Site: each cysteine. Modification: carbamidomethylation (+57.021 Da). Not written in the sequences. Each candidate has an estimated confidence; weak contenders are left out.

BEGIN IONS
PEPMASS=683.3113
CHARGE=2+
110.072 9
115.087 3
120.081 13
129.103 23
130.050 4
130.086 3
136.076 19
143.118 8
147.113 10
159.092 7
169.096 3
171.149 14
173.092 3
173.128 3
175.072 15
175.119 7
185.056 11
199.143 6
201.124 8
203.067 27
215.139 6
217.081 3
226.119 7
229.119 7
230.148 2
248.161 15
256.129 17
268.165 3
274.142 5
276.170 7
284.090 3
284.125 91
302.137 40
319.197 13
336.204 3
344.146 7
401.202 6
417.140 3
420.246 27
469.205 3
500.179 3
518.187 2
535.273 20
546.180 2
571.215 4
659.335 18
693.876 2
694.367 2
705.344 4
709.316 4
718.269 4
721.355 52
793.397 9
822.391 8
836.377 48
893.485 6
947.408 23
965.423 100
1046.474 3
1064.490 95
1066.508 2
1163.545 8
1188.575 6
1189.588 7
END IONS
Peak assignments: 147.113 [y1 +K]; 248.161 [y2 +T]; 319.197 [y3 +A]; 420.246 [y4 +T]; 535.273 [y5 +D]; 721.355 [y6 +W]; 836.377 [y7 +D]; 965.423 [y8 +E]; 1064.490 [y9 +V]; 1163.545 [y10 +V]; 203.067 [b2 +DS]; 302.137 [b3 +V]; 401.202 [b4 +V]; 129.103 [y1-H2O]; 130.086 [y1-NH3]; 230.148 [y2-H2O]; 947.408 [y8-H2O]; 1046.474 [y9-H2O]; 185.056 [b2-H2O]; 284.125 [b3-H2O]; 175.072 [a2]; 274.142 [a3]; 171.149 [VV-CO internal]; 173.092 [TA internal]; 199.143 [VV internal]; 201.124 [VE-CO internal]; 217.081 [DT internal]; 229.119 [VE internal]; 344.146 [VED internal]; 417.140 [DWD internal]; 518.187 [DWDT internal]; 546.180 [EDWD internal]; 159.092 [imm. W]
Proposed sequence: DSVVEDWDTATK
Confidence in the match: 0.99
Alternative assignments: none close
Modifications: none
Share of listed intensity explained: 78%
Backbone bonds with an ion: 10 of 11
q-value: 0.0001
Protein: Actin-related protein 4 (BJF96_g4279, A0A2J8EEI2)
Location: 84-95
Species: Verticillium dahliae
Residues whose order the peaks leave open: D1-S2

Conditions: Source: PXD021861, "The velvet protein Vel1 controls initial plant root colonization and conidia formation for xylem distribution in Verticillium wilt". Sample origin: Verticillium dahliae JR2. The study characterises the four velvet proteins of the plant-pathogenic fungus Verticillium dahliae (Vel1, Vel2, Vel3, Vos1) in development, secondary metabolism and tomato infection. For the proteomics part, GFP-tagged velvet proteins were affinity-purified from vegetative mycelium with GFP-Trap beads and compared with free GFP and wild-type controls to find interaction partners. Conditions of this sample: strain: JR2; material: mycelium; medium: potato dextrose medium; time: 72 h growth; extract: GFP-Trap affinity pull-down. The protease here was trypsin. Instrument | Q Exactive HF. Note that fragments of known charge are reported as if singly charged.